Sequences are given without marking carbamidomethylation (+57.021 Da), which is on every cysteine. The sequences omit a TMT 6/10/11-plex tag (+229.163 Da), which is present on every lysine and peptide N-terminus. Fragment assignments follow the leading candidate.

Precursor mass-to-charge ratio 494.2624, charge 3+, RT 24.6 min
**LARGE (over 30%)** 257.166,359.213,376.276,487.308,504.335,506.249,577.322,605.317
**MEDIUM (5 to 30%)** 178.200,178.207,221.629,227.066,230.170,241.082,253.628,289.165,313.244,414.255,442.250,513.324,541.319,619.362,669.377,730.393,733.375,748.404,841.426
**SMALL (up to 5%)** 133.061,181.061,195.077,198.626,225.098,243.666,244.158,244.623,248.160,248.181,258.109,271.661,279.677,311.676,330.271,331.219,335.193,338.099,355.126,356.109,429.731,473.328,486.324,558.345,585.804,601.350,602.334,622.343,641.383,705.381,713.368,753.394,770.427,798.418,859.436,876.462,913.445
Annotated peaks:
ion	m/z
b2	506.249
y1	376.276
y2	504.335
b1	359.213
y2-NH3	487.308
b3	605.317
a3	577.322
y3	619.362
cleaved tag	230.170
y4	748.404
b2-CH4SO	442.250
b4	733.375
b3-CH4SO	541.319
b4-CH4SO	669.377
y4-H2O	730.393
y5-NH3	859.436
y2-H2O	486.324
b5-CH4SO	798.418
y2-NH3^2	244.158
a4	705.381
a1	331.219
y3-NH3	602.334
b6-CH4SO	913.445
internal-QE	258.109
y5-H2O^2	429.731
y3-H2O	601.350
y5	876.462
Candidates:
1. EM[Oxidation]VQEDQK (confidence 0.99)
PTMs: oxidation on M2
Chemical formula: C56[13C]8H107N13[15N]2O22S
Calculated mass: 1479.7645 Da
Precursor mass error: +0.6 ppm
Bonds covered: 7 of 7
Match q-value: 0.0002
Protein: ADP-ribosylation factor-binding protein GGA1 (Gga1, Q8R0H9)
Residues: 199-206
Protein's organism: Mus musculus

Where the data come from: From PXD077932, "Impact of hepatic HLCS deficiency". Biological source: Mus musculus. Protein digestion was performed with trypsin. Acquisition: HCD on Orbitrap Fusion Lumos.